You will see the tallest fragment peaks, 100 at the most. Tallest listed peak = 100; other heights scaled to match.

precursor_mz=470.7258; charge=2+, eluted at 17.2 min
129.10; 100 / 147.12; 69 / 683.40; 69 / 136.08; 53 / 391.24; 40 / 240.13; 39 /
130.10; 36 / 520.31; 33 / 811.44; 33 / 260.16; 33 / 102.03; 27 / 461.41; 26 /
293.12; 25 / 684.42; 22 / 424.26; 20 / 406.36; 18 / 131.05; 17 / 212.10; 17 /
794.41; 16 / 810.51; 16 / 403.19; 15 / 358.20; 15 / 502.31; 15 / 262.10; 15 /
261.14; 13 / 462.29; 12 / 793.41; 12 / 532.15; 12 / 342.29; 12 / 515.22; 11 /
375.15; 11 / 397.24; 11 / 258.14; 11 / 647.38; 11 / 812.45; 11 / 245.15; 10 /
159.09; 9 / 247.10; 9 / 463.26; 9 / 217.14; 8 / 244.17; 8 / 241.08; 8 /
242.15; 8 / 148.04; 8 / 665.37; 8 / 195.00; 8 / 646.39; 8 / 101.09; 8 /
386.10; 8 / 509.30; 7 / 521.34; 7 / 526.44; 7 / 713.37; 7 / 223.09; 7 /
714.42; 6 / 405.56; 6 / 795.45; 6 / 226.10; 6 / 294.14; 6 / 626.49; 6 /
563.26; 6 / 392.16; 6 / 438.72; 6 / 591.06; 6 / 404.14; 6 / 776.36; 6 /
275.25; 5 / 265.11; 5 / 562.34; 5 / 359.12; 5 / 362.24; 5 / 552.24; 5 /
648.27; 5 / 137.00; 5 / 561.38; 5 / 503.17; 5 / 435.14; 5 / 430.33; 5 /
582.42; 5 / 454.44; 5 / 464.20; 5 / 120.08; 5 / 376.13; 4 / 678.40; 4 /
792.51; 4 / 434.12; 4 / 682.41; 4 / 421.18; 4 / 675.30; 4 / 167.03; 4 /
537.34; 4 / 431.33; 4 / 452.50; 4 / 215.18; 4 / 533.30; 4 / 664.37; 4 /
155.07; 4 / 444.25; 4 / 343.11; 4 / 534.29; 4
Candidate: EQYEMIK, very strong, 99%
Elemental formula: C41H65N9O14S | Calculated monoisotopic mass: 939.4372 Da | Mass error: -0.1 ppm | Matched intensity: 54% | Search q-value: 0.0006 | Protein match: cellulase (Ccel_1207, B8I0I9) | Position in protein: 559-565 | Species: Ruminiclostridium cellulolyticum | Measured neutral mass: 939.437 Da
Peak identities: 147.12 -> y(1), 260.16 -> y(2), 391.24 -> y(3), 520.31 -> y(4), 683.40 -> y(5), 342.29 -> y(5)^2, 811.44 -> y(6), 406.36 -> y(6)^2, 258.14 -> b(2), 421.18 -> b(3), 794.41 -> b(6), 129.10 -> y(1)-H2O, 502.31 -> y(4)-H2O, 665.37 -> y(5)-H2O, 793.41 -> y(6)-H2O, 240.13 -> b(2)-H2O, 403.19 -> b(3)-H2O, 532.15 -> b(4)-H2O, 776.36 -> b(6)-H2O, 102.03 -> a(1), 136.08 -> imm Y, 392.16 -> y(3) 13C, 503.17 -> y(4)-H2O 13C, 521.34 -> y(4) 13C, 684.42 -> y(5) 13C, 795.45 -> b(6) 13C, 812.45 -> y(6) 13C

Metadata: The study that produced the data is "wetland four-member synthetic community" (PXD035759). Experimental condition: organism: Ruminiclostridium cellulolyticum + Desulfovibrio vulgaris + Methanospirillum hungatei + Methanosaeta concilii; strain: H10 + Hildenborough + JF-1 + GP6; material: cells (quad-culture cell pellet); medium: modified VM medium with 10 g/L cellulose. Proteolytic enzyme: trypsin. The spectra come from LTQ Orbitrap Elite, and fragmentation was by HCD. MS2 resolution: low (0.5 m/z tolerance).